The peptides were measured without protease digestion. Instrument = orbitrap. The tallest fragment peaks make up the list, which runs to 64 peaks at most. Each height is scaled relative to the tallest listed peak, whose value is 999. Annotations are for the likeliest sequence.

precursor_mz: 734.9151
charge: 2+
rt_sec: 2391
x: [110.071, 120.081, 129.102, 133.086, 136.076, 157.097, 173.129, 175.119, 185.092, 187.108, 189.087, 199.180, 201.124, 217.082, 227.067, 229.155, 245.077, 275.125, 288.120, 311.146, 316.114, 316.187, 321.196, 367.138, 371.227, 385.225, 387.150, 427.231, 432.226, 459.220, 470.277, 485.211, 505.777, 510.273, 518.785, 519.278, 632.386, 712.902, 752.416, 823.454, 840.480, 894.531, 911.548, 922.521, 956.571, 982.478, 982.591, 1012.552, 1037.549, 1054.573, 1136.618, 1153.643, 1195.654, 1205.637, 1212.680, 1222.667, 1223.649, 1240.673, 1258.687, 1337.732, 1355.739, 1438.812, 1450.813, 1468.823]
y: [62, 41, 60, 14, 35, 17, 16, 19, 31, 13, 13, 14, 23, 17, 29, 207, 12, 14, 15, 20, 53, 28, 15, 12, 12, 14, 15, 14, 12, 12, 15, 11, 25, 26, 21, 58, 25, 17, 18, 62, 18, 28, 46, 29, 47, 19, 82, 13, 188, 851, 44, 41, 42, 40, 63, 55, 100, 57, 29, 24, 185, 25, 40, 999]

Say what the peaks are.
int(SP-CO) at 157.097; int(TV-CO) at 173.129; int(SP) at 185.092; int(VS) at 187.108; int(TV) at 201.124; y2 at 229.155; y3 at 316.187; b7 2+ at 385.225; b9 2+ at 470.277; b10-H2O 2+ at 518.785; b10-NH3 2+ at 519.278; b7-NH3 at 752.416; b8-NH3 at 823.454; b8 at 840.480; b9-NH3 at 922.521; b10-NH3 at 1037.549; b10 at 1054.573; b11-NH3 at 1136.618; b11 at 1153.643; a12 at 1212.680; b12-H2O at 1222.667; b12-NH3 at 1223.649; b12 at 1240.673; b13 at 1337.732; precursor at 1468.823

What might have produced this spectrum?
AGTVRRQAVDVSPL [99%]

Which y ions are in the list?
y2 and y3.